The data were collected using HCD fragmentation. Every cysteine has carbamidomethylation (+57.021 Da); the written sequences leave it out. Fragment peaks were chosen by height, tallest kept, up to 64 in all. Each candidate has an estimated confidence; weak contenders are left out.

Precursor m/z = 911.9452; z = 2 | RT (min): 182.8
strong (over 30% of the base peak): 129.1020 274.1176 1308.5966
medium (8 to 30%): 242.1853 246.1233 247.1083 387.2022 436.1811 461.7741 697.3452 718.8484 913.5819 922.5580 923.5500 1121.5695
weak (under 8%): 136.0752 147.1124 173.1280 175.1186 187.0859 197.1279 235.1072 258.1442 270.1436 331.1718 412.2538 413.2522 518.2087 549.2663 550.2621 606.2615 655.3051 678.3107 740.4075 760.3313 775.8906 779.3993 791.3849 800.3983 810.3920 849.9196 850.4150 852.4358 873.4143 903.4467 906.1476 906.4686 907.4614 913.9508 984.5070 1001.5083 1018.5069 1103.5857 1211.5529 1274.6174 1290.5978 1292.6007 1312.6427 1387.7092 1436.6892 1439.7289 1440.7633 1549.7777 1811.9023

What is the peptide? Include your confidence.
SWIKPGMTMIEICEK
Match probability: 99%
Next best: none

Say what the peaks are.
129.1020 (y1-H2O), 147.1124 (y1), 242.1853 (int IK), 246.1233 (a2), 258.1442 (y2-H2O), 274.1176 (b2), 387.2022 (b3), 436.1811 (y3), 518.2087 (int PGMTM), 549.2663 (y4), 678.3107 (y5), 718.8484 (y12^2+), 791.3849 (y6), 800.3983 (b7), 1211.5529 (y10), 1274.6174 (b11), 1290.5978 (y11-H2O), 1308.5966 (y11), 1387.7092 (b12), 1436.6892 (y12), 1549.7777 (y13)

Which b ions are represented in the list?
b2, b3, b7, b11 and b12.

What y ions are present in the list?
y1, y3, y4, y5, y6, y10, y11, y12 and y13.

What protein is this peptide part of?
Methionine aminopeptidase 2 (METAP2, P50579), residues 185 to 199.

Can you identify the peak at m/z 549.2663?
m/z 549.2663, ion y4, the last 4 residues (ICEK), charge 1+.